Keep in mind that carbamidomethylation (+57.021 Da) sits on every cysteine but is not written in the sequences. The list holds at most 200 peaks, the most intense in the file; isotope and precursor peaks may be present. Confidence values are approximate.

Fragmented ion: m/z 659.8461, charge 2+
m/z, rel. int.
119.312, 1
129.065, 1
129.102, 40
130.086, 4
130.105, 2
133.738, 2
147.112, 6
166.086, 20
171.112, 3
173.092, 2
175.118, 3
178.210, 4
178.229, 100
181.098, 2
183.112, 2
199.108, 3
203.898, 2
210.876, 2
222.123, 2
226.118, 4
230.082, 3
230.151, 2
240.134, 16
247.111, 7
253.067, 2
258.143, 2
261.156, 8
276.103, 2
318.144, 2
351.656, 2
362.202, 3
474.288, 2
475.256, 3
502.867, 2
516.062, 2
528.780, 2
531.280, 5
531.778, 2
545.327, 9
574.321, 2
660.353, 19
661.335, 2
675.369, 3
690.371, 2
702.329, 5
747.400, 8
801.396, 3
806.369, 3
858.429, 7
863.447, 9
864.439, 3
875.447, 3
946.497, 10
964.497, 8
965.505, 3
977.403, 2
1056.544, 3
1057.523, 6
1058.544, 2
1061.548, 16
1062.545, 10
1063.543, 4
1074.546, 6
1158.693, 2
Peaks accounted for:
129.102  y1-H2O
130.086  y1-NH3
130.105  y1-H2O M+1
147.112  y1
230.151  a2
240.134  b2-H2O
258.143  b2
261.156  y2
475.256  y4
531.280  y10++
531.778  y10++ M+1
574.321  y5
675.369  y6
863.447  y8
946.497  y9-H2O
964.497  y9
965.505  y9 M+1
1058.544  b10
1061.548  y10
1062.545  y10 M+1
1063.543  y10 M+2
Sequence: EKPTSTTVDVNK
Confidence in the match: confident, 99%
Modifications: none; Monoisotopic mass: 1317.6776 Da; Backbone bonds with an ion: 8 of 11; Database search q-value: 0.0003; Order not shown by the fragments: E1-K2, S5-T6, D9-V10

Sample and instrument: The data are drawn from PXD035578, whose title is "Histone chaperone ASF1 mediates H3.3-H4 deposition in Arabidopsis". Biological source: Arabidopsis thaliana. Recorded for this sample: strain: Col-0; method: IP-MS, 140 min gradient, Orbitrap. Proteolytic enzyme: trypsin. Precursor fragmentation: HCD.